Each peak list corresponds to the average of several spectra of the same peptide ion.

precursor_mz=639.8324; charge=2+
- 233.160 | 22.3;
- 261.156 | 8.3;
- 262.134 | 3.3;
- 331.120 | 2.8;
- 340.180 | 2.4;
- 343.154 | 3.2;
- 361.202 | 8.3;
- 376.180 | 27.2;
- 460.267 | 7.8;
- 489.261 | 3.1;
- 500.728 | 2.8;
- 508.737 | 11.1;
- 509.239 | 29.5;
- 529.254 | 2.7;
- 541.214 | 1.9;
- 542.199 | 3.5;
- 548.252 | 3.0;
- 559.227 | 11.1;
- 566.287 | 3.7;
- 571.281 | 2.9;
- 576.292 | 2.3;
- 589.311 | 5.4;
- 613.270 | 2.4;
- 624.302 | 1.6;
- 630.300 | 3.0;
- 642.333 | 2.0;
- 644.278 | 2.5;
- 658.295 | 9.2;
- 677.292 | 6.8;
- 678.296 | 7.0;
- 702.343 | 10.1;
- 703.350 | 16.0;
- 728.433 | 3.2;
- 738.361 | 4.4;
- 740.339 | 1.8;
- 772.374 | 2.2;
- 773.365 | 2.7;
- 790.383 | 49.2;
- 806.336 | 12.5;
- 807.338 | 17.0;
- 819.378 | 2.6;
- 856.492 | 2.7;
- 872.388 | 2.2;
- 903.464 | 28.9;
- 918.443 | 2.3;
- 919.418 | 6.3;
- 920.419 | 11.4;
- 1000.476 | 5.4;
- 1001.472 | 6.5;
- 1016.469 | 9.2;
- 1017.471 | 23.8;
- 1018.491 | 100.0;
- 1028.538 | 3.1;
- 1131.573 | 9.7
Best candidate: FIDLSNEVVDK (0.99)
Elemental formula: C57H91N13O20
Matched intensity: 60%
Bond coverage: 9 of 10
Peaks accounted for:
262.134 y2
361.202 y3
460.267 y4
589.311 y5
703.350 y6
790.383 y7
903.464 y8
1018.491 y9
1131.573 y10
566.287 y10 2+
261.156 b2
376.180 b3
489.261 b4
576.292 b5
819.378 b7
918.443 b8
772.374 y7-H2O
773.365 y7-NH3
1001.472 y9-NH3
1000.476 b9-NH3
233.160 a2
331.120 int. SNE
343.154 int. NEV

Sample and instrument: Sample species: Zea mays. The data were collected using CID fragmentation.